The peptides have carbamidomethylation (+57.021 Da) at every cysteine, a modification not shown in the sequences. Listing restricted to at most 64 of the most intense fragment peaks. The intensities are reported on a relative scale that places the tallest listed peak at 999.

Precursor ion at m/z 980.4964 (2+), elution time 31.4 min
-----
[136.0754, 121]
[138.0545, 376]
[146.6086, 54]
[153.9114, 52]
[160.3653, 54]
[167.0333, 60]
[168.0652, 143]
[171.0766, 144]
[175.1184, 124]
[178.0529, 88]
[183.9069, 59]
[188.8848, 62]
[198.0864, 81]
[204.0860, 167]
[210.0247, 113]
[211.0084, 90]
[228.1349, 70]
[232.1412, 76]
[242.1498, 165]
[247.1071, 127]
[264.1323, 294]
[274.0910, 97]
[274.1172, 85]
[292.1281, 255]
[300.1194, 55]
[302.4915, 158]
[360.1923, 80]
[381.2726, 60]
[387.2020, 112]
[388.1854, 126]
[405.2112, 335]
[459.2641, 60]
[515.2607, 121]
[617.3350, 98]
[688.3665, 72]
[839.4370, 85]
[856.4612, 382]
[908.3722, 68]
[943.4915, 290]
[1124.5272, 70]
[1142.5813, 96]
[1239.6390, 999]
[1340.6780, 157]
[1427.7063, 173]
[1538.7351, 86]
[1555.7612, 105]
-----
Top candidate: QYLQSTPAQSPAAGTVQGR 99%
Chemical formula: C83H134N26O29
Error: -1.4 ppm
Cleavages seen: 14 of 18
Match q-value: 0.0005
Source protein: Cartilage intermediate layer protein 1 (CILP, O75339)
Termini: one end was not made by the enzyme
Peak labels: {"y1+": 175.1184, "y2+": 232.1412, "y3+": 360.1923, "y4+": 459.2641, "y6+": 617.3350, "y7+": 688.3665, "y9+": 856.4612, "y10+": 943.4915, "y12+": 1142.5813, "y13+": 1239.6390, "y14+": 1340.6780, "y15+": 1427.7063, "y16+": 1555.7612, "b2+": 292.1281, "b3+": 405.2112, "y9-NH3+": 839.4370, "y16-NH3+": 1538.7351, "b2-H2O+": 274.1172, "b3-H2O+": 387.2020, "b3-NH3+": 388.1854, "b4-H2O+": 515.2607, "a2+": 264.1323, "int(VQ)": 228.1349, "int(LQ)": 242.1498, "Y immonium": 136.0754}

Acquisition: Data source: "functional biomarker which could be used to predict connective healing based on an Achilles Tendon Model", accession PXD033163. The sample originates from Homo sapiens. Recorded for this sample: material: Achilles tendon biopsy; clinical group: acute Achilles tendon rupture; method: C18 nanoLC, Q Exactive HF, data-dependent HCD. Digestion: trypsin. Frag. method: HCD.